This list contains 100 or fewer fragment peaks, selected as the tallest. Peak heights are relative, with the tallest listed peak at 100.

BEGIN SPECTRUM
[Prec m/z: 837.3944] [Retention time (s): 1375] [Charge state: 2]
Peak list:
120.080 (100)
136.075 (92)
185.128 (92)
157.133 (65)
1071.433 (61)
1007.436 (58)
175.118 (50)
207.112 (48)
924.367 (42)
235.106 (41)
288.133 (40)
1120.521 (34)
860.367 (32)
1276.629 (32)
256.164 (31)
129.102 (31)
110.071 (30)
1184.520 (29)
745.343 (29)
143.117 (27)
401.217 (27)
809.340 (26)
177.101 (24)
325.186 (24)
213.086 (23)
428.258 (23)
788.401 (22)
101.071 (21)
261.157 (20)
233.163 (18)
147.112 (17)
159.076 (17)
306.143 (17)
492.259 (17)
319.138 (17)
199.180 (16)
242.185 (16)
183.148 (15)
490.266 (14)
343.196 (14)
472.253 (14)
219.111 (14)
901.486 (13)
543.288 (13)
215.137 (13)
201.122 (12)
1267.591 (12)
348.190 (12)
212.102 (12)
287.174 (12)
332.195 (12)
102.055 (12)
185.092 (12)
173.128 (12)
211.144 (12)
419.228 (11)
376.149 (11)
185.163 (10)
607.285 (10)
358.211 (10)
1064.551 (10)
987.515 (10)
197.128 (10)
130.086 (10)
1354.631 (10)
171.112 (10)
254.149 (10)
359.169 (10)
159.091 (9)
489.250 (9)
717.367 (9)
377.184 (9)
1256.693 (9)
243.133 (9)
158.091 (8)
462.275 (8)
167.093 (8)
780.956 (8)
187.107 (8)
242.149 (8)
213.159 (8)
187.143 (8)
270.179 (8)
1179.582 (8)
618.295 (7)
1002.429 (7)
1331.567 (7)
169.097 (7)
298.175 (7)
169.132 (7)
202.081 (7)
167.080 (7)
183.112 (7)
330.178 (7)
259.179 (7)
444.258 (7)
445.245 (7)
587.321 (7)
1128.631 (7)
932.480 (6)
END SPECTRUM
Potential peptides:
* ALASFLFDSDDAM[Oxidation]VR	99%
Molecular formula: C73H112N18O25S
Precursor mass error: -1.4 ppm
Share of listed intensity explained: 46%
Observed mass: 1672.774 Da
Residues the ladder does not order: A1-L2, S9-D10, A12-V14
Interpreted peaks: [(175.118, "y1"), (492.259, "y4"), (607.285, "y5"), (809.340, "y7"), (924.367, "y8"), (1071.433, "y9"), (1184.520, "y10"), (185.128, "b2"), (256.164, "b3"), (343.196, "b4"), (490.266, "b5"), (158.091, "y1-NH3"), (428.258, "y4-CH4SO"), (543.288, "y5-CH4SO"), (745.343, "y7-CH4SO"), (860.367, "y8-CH4SO"), (1007.436, "y9-CH4SO"), (1120.521, "y10-CH4SO"), (1267.591, "y11-CH4SO"), (325.186, "b4-H2O"), (472.253, "b5-H2O"), (157.133, "a2"), (288.133, "internal ASF-H2O"), (306.143, "internal ASF"), (330.178, "internal SFL-H2O"), (348.190, "internal SFL"), (419.228, "internal LASF"), (120.080, "immonium F")]

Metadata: Digestion enzyme: trypsin. Fragmentation by HCD; spectra measured on Q Exactive HF.